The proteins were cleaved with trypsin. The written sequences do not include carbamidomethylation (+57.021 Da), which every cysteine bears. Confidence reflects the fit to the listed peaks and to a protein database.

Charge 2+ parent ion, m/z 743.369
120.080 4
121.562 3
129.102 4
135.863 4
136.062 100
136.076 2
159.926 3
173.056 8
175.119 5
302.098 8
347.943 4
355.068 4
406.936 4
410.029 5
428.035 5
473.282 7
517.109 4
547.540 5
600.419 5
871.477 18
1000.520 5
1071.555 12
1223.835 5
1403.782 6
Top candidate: GDELAEQAQALANR
Confidence: firm, 99%
PTMs: none
Chemical formula: C60H100N20O24
Precursor neutral mass: 1484.723 Da
Order not shown by the fragments: G1-D2, Q7-A10, L11-N13
Assignments:
120.080 4 ?
121.562 3 ?
129.102 4 ?
135.863 4 ?
136.062 100 ?
136.076 2 ?
159.926 3 ?
173.056 8 b2
175.119 5 y1
302.098 8 b3
347.943 4 ?
355.068 4 ?
406.936 4 ?
410.029 5 ?
428.035 5 ?
473.282 7 y4
517.109 4 ?
547.540 5 ?
600.419 5 ?
871.477 18 y8
1000.520 5 y9
1071.555 12 y10
1223.835 5 ?
1403.782 6 ?